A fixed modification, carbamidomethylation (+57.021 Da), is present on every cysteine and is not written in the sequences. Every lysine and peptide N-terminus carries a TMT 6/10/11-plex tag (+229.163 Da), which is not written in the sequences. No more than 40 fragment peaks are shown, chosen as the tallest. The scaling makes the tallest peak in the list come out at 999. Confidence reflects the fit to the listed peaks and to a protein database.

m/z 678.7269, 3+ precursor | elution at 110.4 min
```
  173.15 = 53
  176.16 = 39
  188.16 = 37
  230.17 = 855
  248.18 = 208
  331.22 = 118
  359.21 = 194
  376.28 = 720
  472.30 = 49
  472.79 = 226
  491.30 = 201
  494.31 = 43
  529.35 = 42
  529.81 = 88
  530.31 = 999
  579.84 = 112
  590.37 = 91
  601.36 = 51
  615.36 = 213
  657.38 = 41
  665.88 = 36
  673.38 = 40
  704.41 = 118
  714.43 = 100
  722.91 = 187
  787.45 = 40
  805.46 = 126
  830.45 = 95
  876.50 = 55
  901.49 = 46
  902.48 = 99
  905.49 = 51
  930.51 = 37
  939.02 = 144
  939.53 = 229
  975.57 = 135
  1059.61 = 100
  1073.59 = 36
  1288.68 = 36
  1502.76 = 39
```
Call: EIKDDVATNVDK [99%]
Modified residues: only the fixed ones | Molecular formula: C80[13C]12H155N18[15N]3O29 | Monoisotopic mass: 2033.1613 Da | Share of listed intensity explained: 75% | Bonds covered: 10 of 11 | Protein: Matrix-remodeling-associated protein 5 (MXRA5, Q9NR99) | Organism: Homo sapiens
Interpreted peaks:
cleaved tag: 230.17
a1: 331.22
b1: 359.21
y1: 376.28
b2: 472.30
b4^2: 472.79
y2: 491.30
b5^2: 530.31
b6^2: 579.84
y3: 590.37
b7^2: 615.36
b8^2: 665.88
y4: 704.41
b9^2: 722.91
y5-18: 787.45
y5: 805.46
y6: 876.50
y7: 975.57
b5: 1059.61

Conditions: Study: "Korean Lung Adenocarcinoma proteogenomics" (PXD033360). The sample analysed here came from Homo sapiens. Conditions of this sample: material: lung tissue; clinical group: never-smoker lung adenocarcinoma without EGFR or ALK alteration; extract: tryptic peptides, high-pH reversed-phase fraction, global proteome; fraction: 5. The enzyme used for digestion was trypsin. Tandem mass spectra were obtained on Q Exactive by means of HCD fragmentation.